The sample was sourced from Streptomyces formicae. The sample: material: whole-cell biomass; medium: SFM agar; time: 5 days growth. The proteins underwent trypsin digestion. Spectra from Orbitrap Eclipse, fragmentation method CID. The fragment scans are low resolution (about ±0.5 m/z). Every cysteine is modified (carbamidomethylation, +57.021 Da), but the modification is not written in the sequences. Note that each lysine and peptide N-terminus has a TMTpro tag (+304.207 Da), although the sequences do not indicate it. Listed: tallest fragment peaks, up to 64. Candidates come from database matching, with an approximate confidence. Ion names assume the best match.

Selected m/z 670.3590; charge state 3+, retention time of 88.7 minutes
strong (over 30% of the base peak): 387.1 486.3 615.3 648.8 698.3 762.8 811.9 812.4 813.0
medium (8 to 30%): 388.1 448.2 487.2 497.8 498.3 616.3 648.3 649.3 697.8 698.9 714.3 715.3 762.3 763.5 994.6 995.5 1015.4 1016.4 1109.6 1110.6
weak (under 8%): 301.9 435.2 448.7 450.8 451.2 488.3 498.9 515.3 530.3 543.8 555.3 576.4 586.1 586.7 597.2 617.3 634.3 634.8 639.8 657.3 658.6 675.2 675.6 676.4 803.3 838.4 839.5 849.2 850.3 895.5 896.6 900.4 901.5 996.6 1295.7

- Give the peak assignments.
  y3 at 387.1, y4 at 486.3, y5 at 615.3, y6 at 714.3, y7 at 900.4, y7++ at 450.8, y8 at 1015.4, b3 at 576.4, b5 at 838.4, b6 at 895.5, b6++ at 448.2, b7 at 994.6, b7++ at 497.8, b8 at 1109.6, b8++ at 555.3, b9 at 1295.7, b9++ at 648.8, b10++ at 698.3, b11++ at 762.8, b12++ at 812.4, y5-H2O at 597.2, y3 13C at 388.1, y4 13C at 487.2, y5 13C at 616.3

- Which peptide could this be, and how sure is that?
  IGTVYGVDWVEVPDR
Conf.: 99%

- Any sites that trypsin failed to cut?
  No, none.

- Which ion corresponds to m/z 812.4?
  The peak at m/z 812.4 is the ion b12++, which here means the first 12 residues (IGTVYGVDWVEV), charge 2+.

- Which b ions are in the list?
  b3, b5, b6, b7, b8, b9, b10, b11 and b12.

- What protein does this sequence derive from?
  Secreted protein (KY5_1819c, A0A291Q5S1), residues 301 to 315.